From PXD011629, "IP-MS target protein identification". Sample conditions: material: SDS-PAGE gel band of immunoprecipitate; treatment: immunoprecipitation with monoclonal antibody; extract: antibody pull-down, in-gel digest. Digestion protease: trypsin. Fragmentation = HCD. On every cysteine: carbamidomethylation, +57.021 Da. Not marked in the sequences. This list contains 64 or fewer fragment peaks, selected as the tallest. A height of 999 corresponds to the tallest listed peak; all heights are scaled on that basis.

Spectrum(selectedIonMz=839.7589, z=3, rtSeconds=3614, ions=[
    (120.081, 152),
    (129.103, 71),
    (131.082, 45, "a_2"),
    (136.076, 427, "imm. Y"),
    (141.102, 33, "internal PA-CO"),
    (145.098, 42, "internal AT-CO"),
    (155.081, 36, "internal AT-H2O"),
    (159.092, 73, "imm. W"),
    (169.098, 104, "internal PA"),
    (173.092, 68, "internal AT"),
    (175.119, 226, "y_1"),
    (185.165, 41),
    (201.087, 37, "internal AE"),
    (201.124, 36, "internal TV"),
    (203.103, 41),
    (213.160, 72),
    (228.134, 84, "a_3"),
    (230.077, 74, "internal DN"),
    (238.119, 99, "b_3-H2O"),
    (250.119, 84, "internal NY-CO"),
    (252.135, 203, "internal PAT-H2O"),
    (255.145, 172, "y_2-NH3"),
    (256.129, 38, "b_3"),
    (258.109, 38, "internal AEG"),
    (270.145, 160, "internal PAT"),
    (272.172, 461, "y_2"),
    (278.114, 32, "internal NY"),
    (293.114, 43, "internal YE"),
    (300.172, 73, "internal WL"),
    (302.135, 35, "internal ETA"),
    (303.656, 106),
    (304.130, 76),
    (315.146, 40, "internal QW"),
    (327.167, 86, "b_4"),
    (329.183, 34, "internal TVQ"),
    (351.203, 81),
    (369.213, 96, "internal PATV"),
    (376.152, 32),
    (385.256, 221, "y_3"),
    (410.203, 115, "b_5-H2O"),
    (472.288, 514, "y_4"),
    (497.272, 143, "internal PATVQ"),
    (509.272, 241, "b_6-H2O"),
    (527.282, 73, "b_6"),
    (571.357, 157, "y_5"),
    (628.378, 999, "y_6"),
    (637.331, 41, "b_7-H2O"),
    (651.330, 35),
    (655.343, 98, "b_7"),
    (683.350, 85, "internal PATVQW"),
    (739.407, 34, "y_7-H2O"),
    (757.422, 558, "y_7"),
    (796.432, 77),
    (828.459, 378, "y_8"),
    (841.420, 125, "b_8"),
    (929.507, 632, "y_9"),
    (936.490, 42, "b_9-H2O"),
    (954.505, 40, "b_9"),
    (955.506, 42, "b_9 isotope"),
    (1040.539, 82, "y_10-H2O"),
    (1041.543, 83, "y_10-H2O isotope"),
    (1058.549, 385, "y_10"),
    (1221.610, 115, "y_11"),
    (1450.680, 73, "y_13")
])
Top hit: ASPATVQWLLDNYETAEGVSLPR, near certain, 99%
Modifications: none; Formula: C112H173N29O37; Calculated mass: 2516.2547 Da; Order not shown by the fragments: A1-P3, T5-V6, D11-N12